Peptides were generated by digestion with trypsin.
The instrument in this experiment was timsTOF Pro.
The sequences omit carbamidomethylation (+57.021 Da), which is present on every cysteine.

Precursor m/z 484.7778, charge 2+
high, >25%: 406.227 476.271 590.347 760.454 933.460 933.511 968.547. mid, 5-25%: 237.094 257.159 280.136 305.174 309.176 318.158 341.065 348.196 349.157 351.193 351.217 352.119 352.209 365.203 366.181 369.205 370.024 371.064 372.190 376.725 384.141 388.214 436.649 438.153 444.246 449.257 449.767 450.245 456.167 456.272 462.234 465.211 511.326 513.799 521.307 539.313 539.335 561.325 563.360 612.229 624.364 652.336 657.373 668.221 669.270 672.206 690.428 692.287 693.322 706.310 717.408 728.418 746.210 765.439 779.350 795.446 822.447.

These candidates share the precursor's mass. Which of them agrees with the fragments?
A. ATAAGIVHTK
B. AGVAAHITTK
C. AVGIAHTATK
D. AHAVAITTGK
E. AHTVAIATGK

Answer: D
How many b and y ions does each candidate match? 3 for A, 2 for B, 2 for C, 8 for D and 4 for E.

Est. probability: 0.99
Marked peaks: 760.454 is y8, 968.547 is parent, 406.227 is y4, 590.347 is y6, 476.271 is parent-NH3++, 450.245 is b5, 449.257 is y9++, 280.136 is b3, 822.447 is b9, 388.214 is y4-H2O, 765.439 is b8